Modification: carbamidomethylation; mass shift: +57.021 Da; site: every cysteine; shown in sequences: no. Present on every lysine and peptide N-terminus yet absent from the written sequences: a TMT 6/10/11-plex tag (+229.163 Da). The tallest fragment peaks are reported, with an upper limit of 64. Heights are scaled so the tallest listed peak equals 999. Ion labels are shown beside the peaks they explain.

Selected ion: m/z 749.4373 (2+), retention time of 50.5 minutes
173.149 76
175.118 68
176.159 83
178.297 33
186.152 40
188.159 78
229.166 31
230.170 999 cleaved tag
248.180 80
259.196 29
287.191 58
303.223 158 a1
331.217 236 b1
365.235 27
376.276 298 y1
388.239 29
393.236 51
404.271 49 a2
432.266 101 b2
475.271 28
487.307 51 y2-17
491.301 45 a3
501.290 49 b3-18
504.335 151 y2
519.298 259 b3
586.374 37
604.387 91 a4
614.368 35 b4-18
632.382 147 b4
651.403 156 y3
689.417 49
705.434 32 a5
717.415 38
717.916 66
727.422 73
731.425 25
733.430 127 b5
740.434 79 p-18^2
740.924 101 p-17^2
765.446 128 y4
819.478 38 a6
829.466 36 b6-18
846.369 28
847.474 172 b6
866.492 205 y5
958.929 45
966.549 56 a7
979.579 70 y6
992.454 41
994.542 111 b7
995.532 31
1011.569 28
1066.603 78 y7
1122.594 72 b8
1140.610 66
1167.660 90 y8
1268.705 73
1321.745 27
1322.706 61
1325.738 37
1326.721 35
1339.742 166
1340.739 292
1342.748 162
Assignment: TTSLTNFQK (99%)
Elemental formula: C61[13C]8H114N14[15N]2O20
Calculated mass: 1496.8604 Da
Error: -0.3 ppm
Intensity explained: 67%
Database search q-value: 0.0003
Neutral mass: 1496.860 Da
Peptide ends: one end was not made by the enzyme
Order taken from the database: none

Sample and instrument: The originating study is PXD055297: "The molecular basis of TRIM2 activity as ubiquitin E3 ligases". Species in the dataset: Homo sapiens and Mus musculus. Sample conditions: method: TMT isobaric labelling, high pH reversed-phase fractionation, nanoLC-MS/MS DDA; fraction: fraction 3. Proteolysis: trypsin. The fragments were produced by HCD.